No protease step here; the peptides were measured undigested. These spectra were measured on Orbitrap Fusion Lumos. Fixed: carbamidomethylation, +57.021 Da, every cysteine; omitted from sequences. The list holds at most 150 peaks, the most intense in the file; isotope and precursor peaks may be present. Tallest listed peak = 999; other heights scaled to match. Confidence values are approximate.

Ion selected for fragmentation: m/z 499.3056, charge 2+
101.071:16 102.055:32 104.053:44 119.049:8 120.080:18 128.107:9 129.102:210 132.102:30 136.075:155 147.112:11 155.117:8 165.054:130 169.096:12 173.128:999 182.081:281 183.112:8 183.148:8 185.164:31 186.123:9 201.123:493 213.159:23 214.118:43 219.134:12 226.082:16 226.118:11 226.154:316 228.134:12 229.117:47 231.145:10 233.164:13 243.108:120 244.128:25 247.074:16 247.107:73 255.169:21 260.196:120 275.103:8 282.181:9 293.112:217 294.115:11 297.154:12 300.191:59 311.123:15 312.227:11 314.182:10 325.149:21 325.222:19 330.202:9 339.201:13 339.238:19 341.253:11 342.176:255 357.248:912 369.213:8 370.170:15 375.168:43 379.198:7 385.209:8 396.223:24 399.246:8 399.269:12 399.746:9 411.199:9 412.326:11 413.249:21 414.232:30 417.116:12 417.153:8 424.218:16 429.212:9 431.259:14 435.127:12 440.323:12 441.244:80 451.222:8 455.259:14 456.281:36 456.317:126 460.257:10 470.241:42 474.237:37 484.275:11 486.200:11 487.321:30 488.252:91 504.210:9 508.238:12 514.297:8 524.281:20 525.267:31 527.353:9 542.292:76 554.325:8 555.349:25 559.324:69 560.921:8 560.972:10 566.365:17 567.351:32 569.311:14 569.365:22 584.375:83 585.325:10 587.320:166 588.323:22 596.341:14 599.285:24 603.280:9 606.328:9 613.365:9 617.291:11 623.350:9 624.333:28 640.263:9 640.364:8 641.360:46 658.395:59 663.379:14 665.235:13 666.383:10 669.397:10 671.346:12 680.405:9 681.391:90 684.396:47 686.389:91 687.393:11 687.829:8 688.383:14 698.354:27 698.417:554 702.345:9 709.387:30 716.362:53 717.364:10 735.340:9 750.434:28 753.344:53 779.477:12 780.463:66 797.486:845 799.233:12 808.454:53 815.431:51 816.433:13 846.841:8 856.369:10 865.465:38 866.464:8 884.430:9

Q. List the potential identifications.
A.
#1 SLVNQVPKI (very high)

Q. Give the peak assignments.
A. 101.071 imm Q, 132.102 y1, 173.128 a2, 183.112 b2-H2O, 185.164 LV-CO internal, 186.123 VN-CO internal, 201.123 b2, 213.159 LV internal, 214.118 VN internal, 226.154 PK internal, 228.134 QV internal, 243.108 NQ internal, 260.196 y2, 282.181 b3-H2O, 300.191 b3, 325.222 VPK internal, 339.238 y3-H2O, 342.176 VNQ internal, 357.248 y3, 396.223 b4-H2O, 399.246 y7^2, 414.232 b4, 441.244 VNQV internal, 455.259 LVNQ internal, 456.317 y4, 514.297 a5, 524.281 b5-H2O, 525.267 b5-NH3, 542.292 b5, 567.351 y5-NH3, 584.375 y5, 613.365 a6, 623.350 b6-H2O, 624.333 b6-NH3, 641.360 b6, 681.391 y6-NH3, 698.417 y6, 780.463 y7-NH3, 797.486 y7

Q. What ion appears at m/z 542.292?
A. m/z 542.292 represents b5, namely the first 5 residues (SLVNQ), charge 1+.

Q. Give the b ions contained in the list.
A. b2, b3, b4, b5 and b6.

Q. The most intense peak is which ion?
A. The peak at m/z 173.128 is the ion a2, which here means the first 2 residues (SL), charge 1+, minus CO.

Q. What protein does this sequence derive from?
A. Eukaryotic translation initiation factor 3 subunit F (EIF3F, O00303, Homo sapiens), residues 310 to 318.